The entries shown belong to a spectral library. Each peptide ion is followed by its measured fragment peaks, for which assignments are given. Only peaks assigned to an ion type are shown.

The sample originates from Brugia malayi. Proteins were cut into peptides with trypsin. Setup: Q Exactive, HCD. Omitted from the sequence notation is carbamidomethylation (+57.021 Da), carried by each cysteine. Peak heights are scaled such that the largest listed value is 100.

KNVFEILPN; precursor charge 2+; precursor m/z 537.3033
102.06	2	imm E
120.08	19	imm F
133.06	11	y1
186.12	5	internal-NV-CO
212.10	2	y2-H2O
213.09	22	y2-NH3
214.12	4	internal-NV
219.15	4	internal-VF-CO
225.13	2	b2-H2O
226.12	6	b2-NH3
230.11	100	y2
243.14	5	b2
247.14	3	internal-VF
249.12	3	internal-FE-CO
277.12	8	internal-FE
324.20	4	b3-H2O
325.19	4	b3-NH3
342.21	4	b3
343.20	4	y3
361.19	3	internal-NVF
376.19	3	internal-VFE
390.20	4	internal-FEI
618.32	6	b5
731.41	11	b6
816.49	4	a7
827.46	3	b7-NH3
844.49	25	b7
Probability: 99%

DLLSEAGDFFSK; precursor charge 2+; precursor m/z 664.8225
101.07	3	internal-AG-CO
102.06	5	imm E
120.08	36	imm F
129.07	3	internal-AG
129.10	12	y1-H2O
130.09	7	y1-NH3
147.11	10	y1
189.09	6	internal-SE-CO
199.07	5	internal-SE-H2O
201.12	100	a2
207.11	2	internal-FS-CO
216.13	4	y2-H2O
217.08	9	internal-SE
229.12	52	b2
234.14	13	y2
235.11	4	internal-FS
244.09	9	internal-AGD
267.15	4	internal-FF-CO
288.12	3	internal-SEA
295.14	2	internal-FF
342.20	9	b3
381.21	8	y3
411.22	3	b4-H2O
429.23	2	b4
528.28	9	y4
540.26	2	b5-H2O
541.76	2	y10-H2O++
550.76	3	y10++
643.31	3	y5
700.33	15	y6
771.36	16	y7
882.39	2	y8-H2O
900.41	15	y8
987.44	44	y9
1100.52	12	y10
Probability: 99%